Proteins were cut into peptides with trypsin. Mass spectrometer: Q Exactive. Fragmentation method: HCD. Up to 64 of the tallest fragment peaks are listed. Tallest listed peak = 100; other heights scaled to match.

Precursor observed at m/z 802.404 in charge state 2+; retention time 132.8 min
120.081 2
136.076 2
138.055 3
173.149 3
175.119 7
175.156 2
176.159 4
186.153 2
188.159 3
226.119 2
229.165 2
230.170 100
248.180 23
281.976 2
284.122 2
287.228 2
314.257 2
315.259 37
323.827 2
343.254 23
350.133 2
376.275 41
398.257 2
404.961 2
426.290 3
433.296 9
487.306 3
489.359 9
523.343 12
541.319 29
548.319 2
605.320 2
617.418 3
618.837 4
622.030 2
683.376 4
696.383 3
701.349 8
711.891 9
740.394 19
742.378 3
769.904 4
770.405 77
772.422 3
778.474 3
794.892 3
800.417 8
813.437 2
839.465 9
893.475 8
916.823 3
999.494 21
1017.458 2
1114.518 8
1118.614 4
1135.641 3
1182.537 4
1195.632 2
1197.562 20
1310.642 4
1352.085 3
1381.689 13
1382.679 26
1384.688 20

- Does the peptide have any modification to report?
  Yes, this peptide has a TMT 6/10/11-plex tag on the N-terminus, oxidation on M2, carbamidomethylation on C4, carbamidomethylation on C7 and a TMT 6/10/11-plex tag on K9.

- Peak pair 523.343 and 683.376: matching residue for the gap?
  The peaks are 160.033 apart, matching cysteine (C) with carbamidomethylation with residue mass 160.031.

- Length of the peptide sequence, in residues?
  Its length is 9 residues.

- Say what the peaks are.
  376.28 y1 +K[TMT6plex]; 523.34 y2 +F; 683.38 y3 +C[Carbamidomethyl]; 740.39 y4 +G; 839.47 y5 +V; 999.49 y6 +C[Carbamidomethyl]; 1114.52 y7 +D; 343.25 b1 +[TMT6plex]-I; 605.32 b3 +M[Oxidation]D; 1197.56 y8-CH4SO; 426.29 b2-CH4SO; 541.32 b3-CH4SO; 701.35 b4-CH4SO; 800.42 b5-CH4SO; 315.26 a1; 770.41 precursor-CH4SO^2; 120.08 imm(F); 230.17 tag ion

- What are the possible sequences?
  #1 [TMT6plex]-IM[Oxidation]DC[Carbamidomethyl]VGC[Carbamidomethyl]FK[TMT6plex], probability 0.99

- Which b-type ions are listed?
  b1 and b3.

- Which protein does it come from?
  ERO1-like protein alpha (ERO1A, Q96HE7), residues 388 to 396.